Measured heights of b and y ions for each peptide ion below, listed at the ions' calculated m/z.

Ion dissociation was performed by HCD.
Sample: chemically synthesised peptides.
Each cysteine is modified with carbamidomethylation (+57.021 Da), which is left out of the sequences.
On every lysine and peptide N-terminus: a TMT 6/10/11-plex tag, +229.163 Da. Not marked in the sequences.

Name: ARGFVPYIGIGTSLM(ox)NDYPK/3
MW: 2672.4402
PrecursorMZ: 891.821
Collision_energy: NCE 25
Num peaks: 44
318.700 1 y(3)^2
376.276 13 y(1)
380.737 6 b(5)^2
429.263 4 b(6)^2
473.328 100 y(2)
506.752 6 y(6)^2
510.795 5 b(7)^2
563.294 5 y(7)^2
567.337 23 b(8)^2
595.848 17 b(9)^2
606.810 4 y(8)^2
636.392 44 y(3)
652.390 28 b(10)^2
657.334 3 y(9)^2
680.901 17 b(11)^2
685.845 7 y(10)^2
731.424 26 b(12)^2
742.387 4 y(11)^2
751.419 16 y(4)
760.467 21 b(5)
770.898 9 y(12)^2
774.940 23 b(13)^2
827.440 3 y(13)^2
831.482 24 b(14)^2
865.462 41 y(5)
905.000 22 b(15)^2
957.498 12 y(15)^2
962.022 13 b(16)^2
1012.497 25 y(6)
1019.535 33 b(17)^2
1101.067 31 b(18)^2
1125.581 9 y(7)
1133.667 15 b(8)
1149.593 5 b(19)^2
1190.688 11 b(9)
1212.613 9 y(8)
1303.772 13 b(10)
1313.661 5 y(9)
1360.794 5 b(11)
1370.682 13 y(10)
1461.842 5 b(12)
1540.788 4 y(12)
1548.874 4 b(13)
1661.958 3 b(14)

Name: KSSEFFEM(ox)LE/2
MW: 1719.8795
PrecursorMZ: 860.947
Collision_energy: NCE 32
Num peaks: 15
148.060 5 y(1)
261.145 8 y(2)
408.180 5 y(3)
519.305 23 b(5)^2
587.428 5 b(1)
592.839 29 b(6)^2
657.361 100 b(7)^2
674.460 1 b(2)
730.878 43 b(8)^2
761.492 1 b(3)
787.420 7 b(9)^2
890.535 6 b(4)
1037.603 6 b(5)
1184.672 5 b(6)
1313.714 6 b(7)

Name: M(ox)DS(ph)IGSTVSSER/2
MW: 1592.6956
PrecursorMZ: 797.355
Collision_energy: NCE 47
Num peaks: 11
175.119 100 y(1)
304.162 13 y(2)
377.206 2 b(1)
391.194 16 y(3)
478.226 17 y(4)
492.233 6 b(2)
577.294 13 y(5)
678.342 11 y(6)
765.374 9 y(7)
822.395 14 y(8)
935.479 10 y(9)

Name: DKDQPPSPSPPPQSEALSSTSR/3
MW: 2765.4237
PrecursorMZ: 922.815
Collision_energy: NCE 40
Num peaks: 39
175.119 9 y(1)
262.151 3 y(2)
345.197 13 b(1)
351.731 3 b(2)^2
363.199 2 y(3)
409.245 100 b(3)^2
450.231 5 y(4)
473.274 55 b(4)^2
521.800 44 b(5)^2
537.263 12 y(5)
570.327 9 b(6)^2
581.789 14 y(11)^2
613.843 23 b(7)^2
630.315 43 y(12)^2
650.347 7 y(6)
662.369 8 b(8)^2
678.841 9 y(13)^2
702.455 6 b(2)
705.885 11 b(9)^2
721.384 22 y(7)
817.482 62 b(3)
850.427 9 y(8)
911.453 3 y(18)^2
937.458 29 y(9)
945.541 44 b(4)
1042.593 8 b(5)
1065.517 13 y(10)
1139.646 2 b(6)
1162.570 55 y(11)
1226.678 6 b(7)
1259.623 45 y(12)
1296.663 2 b(21)^2
1356.675 29 y(13)
1410.763 4 b(9)
1443.707 9 y(14)
1540.760 15 y(15)
1627.792 4 y(16)
1724.845 5 y(17)
1821.898 3 y(18)

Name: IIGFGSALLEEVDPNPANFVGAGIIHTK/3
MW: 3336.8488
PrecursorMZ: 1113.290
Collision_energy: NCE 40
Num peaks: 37
307.695 5 y(3)^2
343.254 42 b(1)
364.237 2 y(4)^2
376.276 35 y(1)
449.290 2 y(6)^2
456.338 31 b(2)
477.323 64 y(2)
513.360 24 b(3)
562.853 2 y(9)^2
614.382 74 y(3)
636.387 1 y(10)^2
660.428 23 b(4)
693.409 1 y(11)^2
717.450 21 b(5)
727.466 37 y(4)
777.454 5 y(13)^2
804.482 41 b(6)
840.550 7 y(5)
875.519 100 b(7)
897.572 25 y(6)
940.515 1 y(16)^2
968.609 12 y(7)
988.603 87 b(8)
1025.630 52 y(8)
1101.687 33 b(9)
1124.699 22 y(9)
1230.729 28 b(10)
1271.767 10 y(10)
1359.772 25 b(11)
1385.810 10 y(11)
1456.847 3 y(12)
1458.841 10 b(12)
1553.900 12 y(13)
1573.867 27 b(13)
1667.943 2 y(14)
1764.996 4 y(15)
1784.963 3 b(15)

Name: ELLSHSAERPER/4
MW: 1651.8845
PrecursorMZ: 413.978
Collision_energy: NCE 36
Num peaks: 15
175.119 43 y(1)
279.161 10 y(4)^2
327.834 25 y(8)^3
343.683 3 y(5)^2
356.844 3 y(9)^3
359.213 100 b(1)
379.201 13 y(6)^2
401.214 33 y(3)
422.717 90 y(7)^2
472.297 98 b(2)
491.247 31 y(8)^2
534.763 34 y(9)^2
585.381 40 b(3)
591.305 4 y(10)^2
672.413 25 b(4)

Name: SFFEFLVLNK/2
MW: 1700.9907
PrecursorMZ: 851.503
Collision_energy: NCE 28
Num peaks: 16
317.202 26 b(1)
376.276 54 y(1)
464.271 32 b(2)
490.319 64 y(2)
603.403 100 y(3)
611.339 24 b(3)
702.471 40 y(4)
740.382 58 b(4)
815.555 31 y(5)
887.450 29 b(5)
962.624 31 y(6)
1000.534 35 b(6)
1091.666 14 y(7)
1099.603 41 b(7)
1212.687 13 b(8)
1238.735 12 y(8)

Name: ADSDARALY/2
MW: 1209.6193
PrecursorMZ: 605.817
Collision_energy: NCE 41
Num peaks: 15
182.081 8 y(1)
295.165 4 y(2)
301.207 8 b(1)
416.234 25 b(2)
423.219 20 b(6)^2
458.738 4 b(7)^2
503.266 10 b(3)
522.303 3 y(4)
593.341 84 y(5)
618.293 100 b(4)
689.330 17 b(5)
708.367 2 y(6)
795.400 21 y(7)
845.431 2 b(6)
910.427 4 y(8)